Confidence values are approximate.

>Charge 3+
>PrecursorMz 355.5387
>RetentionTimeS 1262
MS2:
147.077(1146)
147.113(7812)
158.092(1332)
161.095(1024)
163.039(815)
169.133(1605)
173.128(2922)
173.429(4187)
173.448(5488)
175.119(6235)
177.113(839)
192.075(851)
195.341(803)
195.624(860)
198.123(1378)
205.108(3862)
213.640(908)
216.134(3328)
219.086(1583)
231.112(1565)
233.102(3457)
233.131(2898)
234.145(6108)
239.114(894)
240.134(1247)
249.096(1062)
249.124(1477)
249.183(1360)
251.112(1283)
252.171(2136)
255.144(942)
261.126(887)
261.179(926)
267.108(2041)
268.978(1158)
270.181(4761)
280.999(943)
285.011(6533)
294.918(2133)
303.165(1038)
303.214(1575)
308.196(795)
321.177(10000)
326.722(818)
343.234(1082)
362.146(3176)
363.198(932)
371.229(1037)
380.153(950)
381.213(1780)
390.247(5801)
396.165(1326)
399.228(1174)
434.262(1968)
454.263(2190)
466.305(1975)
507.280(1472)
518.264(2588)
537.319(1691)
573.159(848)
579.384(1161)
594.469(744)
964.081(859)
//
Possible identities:
1) M(+15.99)IKEILSSK: 0.99
Mass error: -0.4 ppm | Explained intensity: 29% | Backbone bonds with an ion: 6 of 8 | Organism: Clostridioides difficile | Observed mass: 1063.594 Da | Residues whose order the peaks leave open: M1-I2, K3-E4
Identified fragments: 147.11 is y1, 234.15 is y2, 321.18 is y3, 434.26 is y4, 261.13 is b2, 518.26 is b4, 216.13 is y2-H2O, 303.17 is y3-H2O, 454.26 is b4-CH4SO, 233.13 is a2, 371.23 is IKE internal

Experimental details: The sample was prepared from Clostridioides difficile 630. Conditions of this sample: strain: 630; material: cell lysate; extract: RNA-bait pull-down eluate (streptavidin beads). The digesting enzyme was trypsin. Acquisition: HCD on Orbitrap Fusion.